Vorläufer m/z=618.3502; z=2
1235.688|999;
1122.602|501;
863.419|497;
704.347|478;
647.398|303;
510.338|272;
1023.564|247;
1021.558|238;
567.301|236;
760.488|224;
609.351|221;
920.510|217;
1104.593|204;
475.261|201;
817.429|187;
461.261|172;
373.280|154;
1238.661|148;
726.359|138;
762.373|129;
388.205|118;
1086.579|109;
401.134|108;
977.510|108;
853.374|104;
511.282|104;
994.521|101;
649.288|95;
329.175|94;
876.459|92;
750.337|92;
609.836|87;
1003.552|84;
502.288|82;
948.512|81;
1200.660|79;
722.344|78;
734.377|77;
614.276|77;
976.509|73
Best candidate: LTTC(cam)IHHIIK
Match probability: 0.99
Elemental formula: C55H94N16O14S
Share of listed intensity explained: 58%
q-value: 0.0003
Organism: Mus musculus
Measured neutral mass: 1234.686 Da
Termini: one end was not made by the enzyme
Residues whose order the peaks leave open: I9-K10
Identified fragments:
373.280,y3+
510.338,y4+
511.282,y8++
609.351,parent-H2O++
609.836,parent-NH3++
647.398,y5+
726.359,b6+
760.488,y6+
863.419,b7+
920.510,y7+
948.512,a8+
976.509,b8+
1003.552,y8-H2O+
1021.558,y8+
1104.593,y9-H2O+
1122.602,y9+
1235.688,parent+

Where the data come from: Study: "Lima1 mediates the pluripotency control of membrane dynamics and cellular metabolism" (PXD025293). The sample analysed here came from Mus musculus. Recorded for this sample: treatment: proximity-dependent biotinylation of Lima1 interactors; extract: anti-biotin antibody enrichment of biotinylated peptides. The protein sample was treated with trypsin for digestion. Spectrometer: timsTOF Pro. Note that fragments of known charge are reported as if singly charged.